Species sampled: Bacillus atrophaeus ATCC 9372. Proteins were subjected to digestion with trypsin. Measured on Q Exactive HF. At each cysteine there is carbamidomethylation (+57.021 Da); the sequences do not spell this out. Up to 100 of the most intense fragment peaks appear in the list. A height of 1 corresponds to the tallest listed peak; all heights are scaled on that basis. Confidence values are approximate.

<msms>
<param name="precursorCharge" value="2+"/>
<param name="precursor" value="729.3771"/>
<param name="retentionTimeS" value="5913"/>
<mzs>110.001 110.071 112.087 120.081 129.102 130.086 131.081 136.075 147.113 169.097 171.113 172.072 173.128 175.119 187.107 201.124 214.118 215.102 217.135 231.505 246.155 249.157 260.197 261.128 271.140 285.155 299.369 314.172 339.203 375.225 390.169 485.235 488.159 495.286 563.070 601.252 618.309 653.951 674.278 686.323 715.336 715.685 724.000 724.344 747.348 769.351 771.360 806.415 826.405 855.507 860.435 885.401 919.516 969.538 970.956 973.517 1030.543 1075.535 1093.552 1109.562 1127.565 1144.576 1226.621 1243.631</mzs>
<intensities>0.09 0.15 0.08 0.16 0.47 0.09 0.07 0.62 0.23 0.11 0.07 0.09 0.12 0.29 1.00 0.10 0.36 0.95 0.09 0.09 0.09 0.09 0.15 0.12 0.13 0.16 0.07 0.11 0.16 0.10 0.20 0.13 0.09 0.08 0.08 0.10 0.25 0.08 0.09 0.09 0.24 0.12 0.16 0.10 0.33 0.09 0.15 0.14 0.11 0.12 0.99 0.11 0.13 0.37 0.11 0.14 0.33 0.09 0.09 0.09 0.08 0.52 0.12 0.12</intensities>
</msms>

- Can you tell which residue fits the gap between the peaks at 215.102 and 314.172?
  The peaks are 99.070 apart, matching valine (V) with residue mass 99.068.

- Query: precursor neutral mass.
  Multiplying (m/z − 1.00728) by 2 gives a neutral mass of 1456.740 Da.

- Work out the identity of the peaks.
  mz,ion
147.113,y1 +K
260.197,y2 +I
375.225,y3 +D
618.309,y5 +NE
747.348,y6 +E
860.435,y7 +L
973.517,y8 +I
1030.543,y9 +G
1144.576,y10 +N
215.102,b2 +DV
314.172,b3 +V
485.235,b5 +NG
129.102,y1-H2O
130.086,y1-NH3
1127.565,y10-NH3
1226.621,y11-NH3
187.107,a2
171.113,GI internal
172.072,NG internal
214.118,VN internal
271.140,VNG internal
285.155,NGI internal
488.159,ENED internal

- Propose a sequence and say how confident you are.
  - DVVNGILENEDIK: 0.99

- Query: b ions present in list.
  b2, b3 and b5.

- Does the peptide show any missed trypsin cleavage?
  Zero missed sites.